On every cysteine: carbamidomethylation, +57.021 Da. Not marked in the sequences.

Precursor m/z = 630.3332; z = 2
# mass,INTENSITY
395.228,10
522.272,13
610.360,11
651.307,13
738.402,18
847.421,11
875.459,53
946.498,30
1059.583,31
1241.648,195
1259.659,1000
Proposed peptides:
* EALAHEK[+86.0368]FTK, uncertain, 40%
Neutral mass: 1258.652 Da
Fragment annotation: 1259.659: precursor+; 875.459: y6+; 1059.583: y8+; 946.498: y7+; 738.402: y5+; 651.307: b6+; 522.272: b5+; 847.421: b7-H2O+; 395.228: y3+

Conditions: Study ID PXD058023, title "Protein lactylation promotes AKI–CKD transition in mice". Sample organism: Mus musculus. Experimental condition: material: kidney. Enzyme used for proteolysis: trypsin. Measurements were performed with timsTOF Pro as the instrument. Where isotope peaks gave a fragment's charge, it was converted to its singly charged m/z.